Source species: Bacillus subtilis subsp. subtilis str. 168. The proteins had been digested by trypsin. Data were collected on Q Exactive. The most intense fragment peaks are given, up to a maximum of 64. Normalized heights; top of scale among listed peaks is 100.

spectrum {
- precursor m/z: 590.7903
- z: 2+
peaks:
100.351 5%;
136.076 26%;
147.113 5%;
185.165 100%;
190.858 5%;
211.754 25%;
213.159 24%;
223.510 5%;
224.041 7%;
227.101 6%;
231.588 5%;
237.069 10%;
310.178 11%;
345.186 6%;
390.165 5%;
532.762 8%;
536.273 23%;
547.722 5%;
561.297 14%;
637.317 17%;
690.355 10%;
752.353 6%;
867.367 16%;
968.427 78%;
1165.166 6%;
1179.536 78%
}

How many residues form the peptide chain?
Residues: 10.

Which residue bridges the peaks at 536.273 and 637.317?
A residue mass of 101.048, that of threonine (T), matches the observed gap of 101.044.

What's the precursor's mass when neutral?
That works out to 1179.566 Da: (m/z − 1.00728) × 2.

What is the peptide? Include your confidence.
{"VLTDDTPEYK": "99%"}

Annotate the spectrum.
185.165  a2+
968.427  y8+
136.076  immonium Y
213.159  b2+
536.273  y4+
637.317  y5+
867.367  y7+
310.178  y2+
752.353  y6+
227.101  internal PE
147.113  y1+
390.165  internal PEY